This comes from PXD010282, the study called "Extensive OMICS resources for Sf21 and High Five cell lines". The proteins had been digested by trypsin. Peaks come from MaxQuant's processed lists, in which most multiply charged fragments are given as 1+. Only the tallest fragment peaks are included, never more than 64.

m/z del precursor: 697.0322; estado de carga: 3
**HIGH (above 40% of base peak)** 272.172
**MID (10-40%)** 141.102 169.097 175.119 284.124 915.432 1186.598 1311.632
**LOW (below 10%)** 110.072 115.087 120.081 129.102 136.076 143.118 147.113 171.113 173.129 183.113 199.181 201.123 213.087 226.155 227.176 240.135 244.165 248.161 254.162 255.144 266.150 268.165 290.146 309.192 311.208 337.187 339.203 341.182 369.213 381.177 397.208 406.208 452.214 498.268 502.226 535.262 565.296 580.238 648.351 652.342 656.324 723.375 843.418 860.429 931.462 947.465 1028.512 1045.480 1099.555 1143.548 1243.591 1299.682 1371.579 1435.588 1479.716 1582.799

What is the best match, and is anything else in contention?
VAPAPAPADLPAASHAPAPDPR
Confidence: 99%
Runners-up: none close

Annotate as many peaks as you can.
110.07,Imm-H
141.10,int(AP-CO)
143.12,a2
169.10,int(AP)
171.11,b2
175.12,y1
213.09,int(PD)
240.14,int(APA)
254.16,y2-H2O
255.14,y2-NH3
266.15,int(PAP)
268.17,b3
272.17,y2
284.12,int(PAD)
311.21,a4
337.19,int(APAP)
339.20,b4
381.18,int(PAPD)
397.21,int(PADL)
452.21,int(PAPAD)
535.26,int(PAASHA)
565.30,int(PAPADL)
652.34,y6
723.38,y7
843.42,y8-NH3
947.47,y9
1186.60,y12
1299.68,y13
1582.80,y16